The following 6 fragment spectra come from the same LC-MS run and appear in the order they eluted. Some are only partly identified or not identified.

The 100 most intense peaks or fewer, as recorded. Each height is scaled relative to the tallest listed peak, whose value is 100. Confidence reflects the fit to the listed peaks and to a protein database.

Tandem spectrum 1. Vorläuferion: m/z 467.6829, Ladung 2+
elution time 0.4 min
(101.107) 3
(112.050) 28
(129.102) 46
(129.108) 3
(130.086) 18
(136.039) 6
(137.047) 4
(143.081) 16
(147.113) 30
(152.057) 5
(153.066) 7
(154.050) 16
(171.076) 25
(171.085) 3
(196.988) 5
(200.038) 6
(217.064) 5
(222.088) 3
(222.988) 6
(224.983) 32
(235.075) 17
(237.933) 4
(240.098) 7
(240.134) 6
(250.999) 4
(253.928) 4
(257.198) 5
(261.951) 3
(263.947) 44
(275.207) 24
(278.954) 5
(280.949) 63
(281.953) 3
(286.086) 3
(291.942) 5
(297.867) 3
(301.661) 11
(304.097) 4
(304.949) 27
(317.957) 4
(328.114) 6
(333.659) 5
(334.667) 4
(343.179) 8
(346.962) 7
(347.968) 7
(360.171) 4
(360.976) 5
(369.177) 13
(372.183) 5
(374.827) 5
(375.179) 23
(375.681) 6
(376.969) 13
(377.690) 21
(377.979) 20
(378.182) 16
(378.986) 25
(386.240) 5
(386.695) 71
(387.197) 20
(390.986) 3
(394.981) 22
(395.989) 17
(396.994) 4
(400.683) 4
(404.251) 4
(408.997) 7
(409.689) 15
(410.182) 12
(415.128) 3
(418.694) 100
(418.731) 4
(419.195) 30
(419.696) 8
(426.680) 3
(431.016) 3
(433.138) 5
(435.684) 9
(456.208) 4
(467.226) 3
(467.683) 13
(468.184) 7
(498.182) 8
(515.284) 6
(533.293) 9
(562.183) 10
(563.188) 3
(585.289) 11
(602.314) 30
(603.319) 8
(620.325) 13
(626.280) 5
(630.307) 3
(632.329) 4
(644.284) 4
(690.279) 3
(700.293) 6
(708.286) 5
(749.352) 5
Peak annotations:
147.11,y1
275.21,y2
404.25,y3
533.29,y4
700.29,y5
235.08,b2
129.10,y1-H2O
130.09,y1-NH3
257.20,y2-H2O
386.24,y3-H2O
515.28,y4-H2O
602.31,y5-H3PO4
301.66,y5-H3PO4 2+
749.35,y6-H3PO4
375.18,y6-H3PO4 2+
171.08,b2-CH4SO
217.06,b2-H2O
304.10,b3-H3PO4
433.14,b4-H3PO4
562.18,b5-H3PO4
690.28,b6-H3PO4
418.69,prec-H3PO4 2+
435.68,prec-CH4SO 2+
467.68,prec 2+
101.11,K immonium
375.68,y6-H3PO4 2+ isotope
419.20,prec-H3PO4 2+ isotope
419.70,prec-H3PO4 2+ 2nd isotope
468.18,prec 2+ isotope
563.19,b5-H3PO4 isotope
603.32,y5-H3PO4 isotope
Rank 1: SM[+15.9949]S[+79.9663]EEKK
Confidence: 98%
Observed mass: 933.351 Da

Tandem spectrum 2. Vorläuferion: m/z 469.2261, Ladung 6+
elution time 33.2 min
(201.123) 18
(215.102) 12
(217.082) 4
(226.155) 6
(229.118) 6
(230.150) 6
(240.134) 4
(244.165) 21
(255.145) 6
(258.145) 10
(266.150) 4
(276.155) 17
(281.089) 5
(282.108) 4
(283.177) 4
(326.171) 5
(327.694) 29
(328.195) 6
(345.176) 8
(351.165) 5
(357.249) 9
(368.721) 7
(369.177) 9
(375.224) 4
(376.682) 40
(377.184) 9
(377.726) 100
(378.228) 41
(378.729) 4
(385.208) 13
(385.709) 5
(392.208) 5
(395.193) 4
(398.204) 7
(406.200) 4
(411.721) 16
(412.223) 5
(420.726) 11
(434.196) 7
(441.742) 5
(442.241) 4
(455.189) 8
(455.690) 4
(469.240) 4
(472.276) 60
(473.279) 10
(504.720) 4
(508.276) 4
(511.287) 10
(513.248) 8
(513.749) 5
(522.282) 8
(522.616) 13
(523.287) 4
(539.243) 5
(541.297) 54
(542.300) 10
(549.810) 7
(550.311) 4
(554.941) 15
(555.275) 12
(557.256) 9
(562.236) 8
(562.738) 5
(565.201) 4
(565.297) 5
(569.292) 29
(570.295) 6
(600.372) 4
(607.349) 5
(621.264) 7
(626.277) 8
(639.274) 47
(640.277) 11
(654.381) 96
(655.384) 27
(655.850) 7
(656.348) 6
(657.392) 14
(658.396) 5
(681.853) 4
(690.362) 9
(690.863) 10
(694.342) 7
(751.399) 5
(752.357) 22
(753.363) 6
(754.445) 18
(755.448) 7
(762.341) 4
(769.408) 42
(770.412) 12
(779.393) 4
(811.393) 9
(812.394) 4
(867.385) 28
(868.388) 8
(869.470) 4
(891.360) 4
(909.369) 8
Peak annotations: nothing assigned
Rank 1: no confident match
Observed mass: 2809.313 Da

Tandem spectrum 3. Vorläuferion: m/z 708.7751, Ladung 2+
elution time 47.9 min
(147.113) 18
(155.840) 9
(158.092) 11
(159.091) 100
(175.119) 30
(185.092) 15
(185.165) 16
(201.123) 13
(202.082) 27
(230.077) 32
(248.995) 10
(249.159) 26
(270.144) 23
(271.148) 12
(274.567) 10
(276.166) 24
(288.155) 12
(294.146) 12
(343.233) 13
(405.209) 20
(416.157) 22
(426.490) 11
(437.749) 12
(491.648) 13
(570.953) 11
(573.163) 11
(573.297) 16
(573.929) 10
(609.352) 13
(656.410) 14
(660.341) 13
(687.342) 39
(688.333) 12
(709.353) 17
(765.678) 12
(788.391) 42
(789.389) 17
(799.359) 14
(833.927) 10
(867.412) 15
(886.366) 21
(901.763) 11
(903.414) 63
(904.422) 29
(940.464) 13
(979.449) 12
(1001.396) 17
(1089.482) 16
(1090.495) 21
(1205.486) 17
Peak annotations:
175.12,y1
276.17,y2
405.21,y3
886.37,y7
1001.40,y8
230.08,b2
416.16,b3
158.09,y1-NH3
573.30,y5-H3PO4
687.34,y6-H3PO4
788.39,y7-H3PO4
903.41,y8-H3PO4
202.08,a2
159.09,W immonium
789.39,y7-H3PO4 isotope
904.42,y8-H3PO4 isotope
Rank 1: NDWDTNS[+79.9663]VETR
Confidence: 95%
Observed mass: 1415.536 Da

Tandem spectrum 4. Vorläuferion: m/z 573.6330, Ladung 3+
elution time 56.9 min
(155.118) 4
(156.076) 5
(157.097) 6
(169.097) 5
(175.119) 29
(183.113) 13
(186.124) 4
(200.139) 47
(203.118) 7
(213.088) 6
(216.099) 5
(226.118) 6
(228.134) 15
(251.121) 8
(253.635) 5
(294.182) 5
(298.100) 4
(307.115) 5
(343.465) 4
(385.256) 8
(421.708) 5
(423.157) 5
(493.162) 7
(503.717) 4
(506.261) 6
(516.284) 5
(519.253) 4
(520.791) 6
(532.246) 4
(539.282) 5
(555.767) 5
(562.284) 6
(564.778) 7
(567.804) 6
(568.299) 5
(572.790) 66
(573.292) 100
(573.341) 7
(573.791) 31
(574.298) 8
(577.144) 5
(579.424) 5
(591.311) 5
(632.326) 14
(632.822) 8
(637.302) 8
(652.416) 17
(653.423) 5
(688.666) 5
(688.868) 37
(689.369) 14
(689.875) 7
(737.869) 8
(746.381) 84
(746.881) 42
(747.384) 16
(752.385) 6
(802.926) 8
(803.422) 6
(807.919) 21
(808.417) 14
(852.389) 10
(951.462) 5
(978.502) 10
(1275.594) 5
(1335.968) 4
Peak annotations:
175.12,y1
516.28,y4
978.50,y8
567.80,y9 2+
632.33,y10 2+
688.87,y11 2+
746.38,y12 2+
802.93,y13 2+
228.13,b2
737.87,y12-NH3 2+
200.14,a2
216.10,internal-TN
632.82,y10 2+ isotope
689.37,y11 2+ isotope
689.88,y11 2+ 2nd isotope
746.88,y12 2+ isotope
747.38,y12 2+ 2nd isotope
803.42,y13 2+ isotope
Rank 1: NLDIERPTYTNLNR
Confidence: 98%
Observed mass: 1717.877 Da

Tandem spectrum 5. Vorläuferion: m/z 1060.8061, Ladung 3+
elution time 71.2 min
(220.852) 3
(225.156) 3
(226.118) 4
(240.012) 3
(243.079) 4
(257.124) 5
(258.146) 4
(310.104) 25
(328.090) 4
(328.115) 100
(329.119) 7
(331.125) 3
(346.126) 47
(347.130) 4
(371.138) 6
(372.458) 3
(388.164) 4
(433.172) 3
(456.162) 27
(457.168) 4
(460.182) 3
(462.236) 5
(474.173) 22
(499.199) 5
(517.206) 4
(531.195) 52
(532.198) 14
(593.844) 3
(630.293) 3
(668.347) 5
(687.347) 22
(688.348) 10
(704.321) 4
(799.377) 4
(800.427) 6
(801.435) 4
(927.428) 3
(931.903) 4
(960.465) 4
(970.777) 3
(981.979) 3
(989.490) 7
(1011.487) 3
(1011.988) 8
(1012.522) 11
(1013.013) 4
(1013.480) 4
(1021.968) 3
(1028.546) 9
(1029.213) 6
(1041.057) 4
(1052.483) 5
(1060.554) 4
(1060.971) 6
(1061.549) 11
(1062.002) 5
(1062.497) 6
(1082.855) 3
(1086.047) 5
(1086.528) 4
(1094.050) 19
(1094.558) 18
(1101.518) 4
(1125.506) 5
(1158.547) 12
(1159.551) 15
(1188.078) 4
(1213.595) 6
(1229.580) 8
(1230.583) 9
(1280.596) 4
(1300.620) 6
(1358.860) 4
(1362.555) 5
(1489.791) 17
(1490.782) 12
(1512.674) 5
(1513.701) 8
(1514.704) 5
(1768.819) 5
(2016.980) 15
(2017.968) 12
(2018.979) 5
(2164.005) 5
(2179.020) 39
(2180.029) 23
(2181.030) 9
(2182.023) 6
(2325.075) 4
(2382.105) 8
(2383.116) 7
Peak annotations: nothing assigned
Rank 1: no reliable match
Observed mass: 3179.396 Da

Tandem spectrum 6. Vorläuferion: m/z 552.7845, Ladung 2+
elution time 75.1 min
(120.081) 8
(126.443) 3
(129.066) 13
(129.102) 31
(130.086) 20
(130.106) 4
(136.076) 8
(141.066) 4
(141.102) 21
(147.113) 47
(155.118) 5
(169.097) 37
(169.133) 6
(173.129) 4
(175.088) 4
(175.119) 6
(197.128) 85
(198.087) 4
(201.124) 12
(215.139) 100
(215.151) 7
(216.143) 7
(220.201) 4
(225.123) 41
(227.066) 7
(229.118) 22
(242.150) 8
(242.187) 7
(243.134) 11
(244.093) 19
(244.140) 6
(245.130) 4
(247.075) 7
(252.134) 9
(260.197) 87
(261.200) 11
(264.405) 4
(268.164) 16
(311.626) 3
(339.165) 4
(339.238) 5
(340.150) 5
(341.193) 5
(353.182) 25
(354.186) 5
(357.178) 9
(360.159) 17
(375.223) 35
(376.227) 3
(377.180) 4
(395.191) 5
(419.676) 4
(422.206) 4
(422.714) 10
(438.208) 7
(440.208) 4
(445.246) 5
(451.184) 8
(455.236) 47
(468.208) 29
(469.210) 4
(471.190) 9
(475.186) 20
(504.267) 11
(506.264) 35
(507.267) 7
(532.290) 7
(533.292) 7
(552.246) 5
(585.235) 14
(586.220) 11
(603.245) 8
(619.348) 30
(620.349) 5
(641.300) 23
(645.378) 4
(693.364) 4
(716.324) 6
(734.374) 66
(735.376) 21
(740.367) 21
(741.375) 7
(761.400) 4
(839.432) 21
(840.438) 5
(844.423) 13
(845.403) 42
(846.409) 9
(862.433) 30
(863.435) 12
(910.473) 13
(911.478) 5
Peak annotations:
147.11,y1
260.20,y2
375.22,y3
506.26,y4
619.35,y5
734.37,y6
862.43,y7
243.13,b2
129.10,y1-H2O
130.09,y1-NH3
242.19,y2-H2O
844.42,y7-H2O
845.40,y7-NH3
422.71,y7-H2O 2+
225.12,b2-H2O
353.18,b3-H2O
468.21,b4-H2O
215.14,a2
201.12,internal-DL-CO
229.12,internal-DL
242.15,internal-LQ
244.09,internal-QD
245.13,internal-LM
247.08,internal-MD
357.18,internal-LQD
360.16,internal-DLM
475.19,internal-DLMD
130.11,y1-H2O isotope
216.14,a2 isotope
261.20,y2 isotope
354.19,b3-H2O isotope
376.23,y3 isotope
469.21,b4-H2O isotope
507.27,y4 isotope
620.35,y5 isotope
735.38,y6 isotope
846.41,y7-NH3 isotope
863.44,y7 isotope
Rank 1: ELQDLMDIK
Confidence: 99%
Observed mass: 1103.554 Da

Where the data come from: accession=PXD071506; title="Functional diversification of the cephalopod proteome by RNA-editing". Species in the dataset: Homo sapiens and Doryteuthis pealeii. Multi-protease digestion for abundance proteomics, phosphopeptide enrichment, and solvent-shift protein stability assays; LC-MS/MS on an Orbitrap Exploris 480. Digestion enzyme: trypsin. Fragmentation by HCD; spectra measured on Orbitrap Exploris 480.